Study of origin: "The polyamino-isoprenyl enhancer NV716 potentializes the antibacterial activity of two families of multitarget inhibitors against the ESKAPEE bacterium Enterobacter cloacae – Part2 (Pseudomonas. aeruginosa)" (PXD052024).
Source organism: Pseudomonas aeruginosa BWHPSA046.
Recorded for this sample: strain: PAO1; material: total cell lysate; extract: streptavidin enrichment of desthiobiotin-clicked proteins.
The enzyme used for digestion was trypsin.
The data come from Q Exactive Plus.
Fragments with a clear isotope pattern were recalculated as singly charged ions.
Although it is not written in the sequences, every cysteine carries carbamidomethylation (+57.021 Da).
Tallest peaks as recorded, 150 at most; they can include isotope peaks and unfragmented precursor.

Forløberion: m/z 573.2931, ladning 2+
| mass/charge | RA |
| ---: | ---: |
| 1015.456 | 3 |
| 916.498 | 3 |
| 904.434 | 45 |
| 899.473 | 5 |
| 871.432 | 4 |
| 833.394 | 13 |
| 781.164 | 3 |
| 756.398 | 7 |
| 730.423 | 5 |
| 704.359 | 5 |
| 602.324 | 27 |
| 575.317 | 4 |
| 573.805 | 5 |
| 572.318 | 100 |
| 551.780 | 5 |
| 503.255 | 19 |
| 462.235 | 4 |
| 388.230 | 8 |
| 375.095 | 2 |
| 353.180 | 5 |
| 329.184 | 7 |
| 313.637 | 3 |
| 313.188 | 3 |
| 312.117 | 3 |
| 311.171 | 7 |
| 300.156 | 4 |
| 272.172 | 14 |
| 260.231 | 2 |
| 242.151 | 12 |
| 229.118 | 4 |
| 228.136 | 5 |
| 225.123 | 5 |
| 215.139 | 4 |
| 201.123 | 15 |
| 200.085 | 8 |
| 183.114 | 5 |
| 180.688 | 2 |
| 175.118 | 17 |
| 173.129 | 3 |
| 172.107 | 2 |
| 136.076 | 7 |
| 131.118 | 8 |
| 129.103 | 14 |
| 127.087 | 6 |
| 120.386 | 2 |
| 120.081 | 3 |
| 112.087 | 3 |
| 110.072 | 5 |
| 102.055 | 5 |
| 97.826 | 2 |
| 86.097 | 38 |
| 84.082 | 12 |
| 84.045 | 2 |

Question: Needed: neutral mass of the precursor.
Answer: First m/z − 1.00728, then × 2: 1144.572 Da.

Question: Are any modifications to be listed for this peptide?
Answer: The answer is no.

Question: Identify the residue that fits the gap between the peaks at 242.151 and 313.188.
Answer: gap=71.037; residue=alanine (A); residue mass=71.037

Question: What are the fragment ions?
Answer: 175.12 y1, 462.24 y4, 575.32 y5, 704.36 y6, 833.39 y7, 904.43 y8, 242.15 b2, 313.19 b3, 1015.46 y9-17, 225.12 b2-17, 84.05 immonium E-18, 86.10 immonium L/I, 102.06 immonium E, 112.09 immonium R-17

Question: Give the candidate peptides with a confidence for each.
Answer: {"LQAEEISEAR": 0.99}

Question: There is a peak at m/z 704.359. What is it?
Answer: At m/z 704.359: y6, corresponding to the last 6 residues (EISEAR), charge 1+.

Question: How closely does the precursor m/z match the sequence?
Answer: -0.7 ppm, based on a calculated m/z of 573.2935.

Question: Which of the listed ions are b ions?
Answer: b2 and b3.

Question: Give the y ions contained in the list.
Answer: y1, y4, y5, y6, y7 and y8.